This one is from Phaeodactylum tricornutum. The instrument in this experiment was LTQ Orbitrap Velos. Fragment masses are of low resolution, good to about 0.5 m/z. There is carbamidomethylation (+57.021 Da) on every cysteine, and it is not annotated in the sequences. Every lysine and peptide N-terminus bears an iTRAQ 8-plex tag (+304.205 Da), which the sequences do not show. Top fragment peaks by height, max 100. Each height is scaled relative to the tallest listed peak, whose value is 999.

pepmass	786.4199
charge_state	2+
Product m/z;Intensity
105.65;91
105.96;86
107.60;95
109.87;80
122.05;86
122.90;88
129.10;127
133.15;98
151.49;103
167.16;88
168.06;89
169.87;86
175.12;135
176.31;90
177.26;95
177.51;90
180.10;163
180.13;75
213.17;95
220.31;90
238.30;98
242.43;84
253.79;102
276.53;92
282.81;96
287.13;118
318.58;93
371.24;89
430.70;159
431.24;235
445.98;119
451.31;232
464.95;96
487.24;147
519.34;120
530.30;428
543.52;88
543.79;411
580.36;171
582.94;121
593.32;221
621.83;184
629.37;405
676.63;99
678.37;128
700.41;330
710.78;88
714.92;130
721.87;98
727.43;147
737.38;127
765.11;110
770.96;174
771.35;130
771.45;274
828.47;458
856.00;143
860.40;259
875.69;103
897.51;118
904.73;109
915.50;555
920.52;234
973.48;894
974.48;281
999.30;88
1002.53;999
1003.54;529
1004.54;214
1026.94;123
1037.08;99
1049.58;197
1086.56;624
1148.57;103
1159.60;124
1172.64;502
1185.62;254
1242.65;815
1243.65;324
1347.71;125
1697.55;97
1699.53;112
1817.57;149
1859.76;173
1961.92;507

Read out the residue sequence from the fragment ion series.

Neutral precursor mass: 1570.825 Da, from m/z 786.4199 at charge 2+.

y series (read from the C-terminus; start 19.018, water plus a proton):
y1 451.31: +432.29 = K(+304.21)
y2 580.36: +129.05 = E
y 860.40: +280.04 = a stretch that the mass alone does not identify
y 973.48: +113.08 = L/I
y 1086.56: +113.08 = L/I
Subtracting the last y ion from MH+: 485.27 = a stretch that the mass alone does not identify

The steps fix [gap 485.27]LL[gap 280.04]EK, where a mass stands for residues that they leave open. I and L are not distinguished.

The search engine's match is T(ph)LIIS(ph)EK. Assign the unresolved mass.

(itraq8)-T(ph) weighs 485.219, for the gap of 485.27.
IS(ph) weighs 280.082, for the gap of 280.04.
Calculated mass 1570.823 Da; observed 1570.825 Da.

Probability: 0.95
Marked peaks: 430.70 = y4++; 451.31 = y1+; 487.24 = y5++; 543.79 = y6++; 580.36 = y2+; 727.43 = b4-H3PO4+; 737.38 = precursor-H3PO4++; 860.40 = y4+; 875.69 = y5-H3PO4+; 973.48 = y5+; 1086.56 = y6+